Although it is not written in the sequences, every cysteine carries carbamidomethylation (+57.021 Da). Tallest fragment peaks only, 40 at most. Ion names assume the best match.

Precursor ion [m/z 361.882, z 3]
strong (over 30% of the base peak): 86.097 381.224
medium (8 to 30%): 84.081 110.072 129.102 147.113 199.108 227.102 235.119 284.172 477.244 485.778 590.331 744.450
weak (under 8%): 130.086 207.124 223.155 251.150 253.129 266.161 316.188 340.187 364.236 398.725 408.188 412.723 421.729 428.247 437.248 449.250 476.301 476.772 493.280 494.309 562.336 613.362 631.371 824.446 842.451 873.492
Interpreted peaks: 84.081 (Imm-K-17), 86.097 (Imm-L/I), 110.072 (Imm-H), 129.102 (y1-18), 130.086 (y1-17), 147.113 (y1), 199.108 (int. PE-28), 207.124 (int. PH-28), 223.155 (int. LH-28), 227.102 (int. PE), 235.119 (int. PH), 251.150 (int. LH), 266.161 (y2-18), 284.172 (y2), 316.188 (y5^2), 340.187 (b3), 364.236 (int. LHL), 381.224 (y3), 428.247 (y7-18^2), 437.248 (y7^2), 476.301 (y4-18), 476.772 (y8-18^2), 477.244 (int. PELH), 485.778 (y8^2), 493.280 (int. ELHL), 494.309 (y4), 562.336 (a5), 590.331 (b5), 631.371 (y5), 744.450 (y6), 873.492 (y7)
Hits:
1. IPELHLPHK (0.99)
PTMs: none
Chemical formula: C51H82N14O12
Matched intensity: 93%
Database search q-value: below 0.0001
Protein: Uncharacterized protein (SMACR_12071, A0A8S8ZY69)
Residues: 706-714
Species: Sordaria macrospora
Neutral mass: 1082.624 Da
Order not fixed by the main ion series: none

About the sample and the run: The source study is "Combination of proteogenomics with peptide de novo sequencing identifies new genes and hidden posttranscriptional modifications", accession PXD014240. The sample derives from Sordaria macrospora. Conditions of this sample: strain: R19027 (wild type); genotype: wild type; genome: PRJNA391581; material: mycelium; time: 7 days; medium: BMM liquid medium; method: trypsin digestion, pH 8. Digest: trypsin.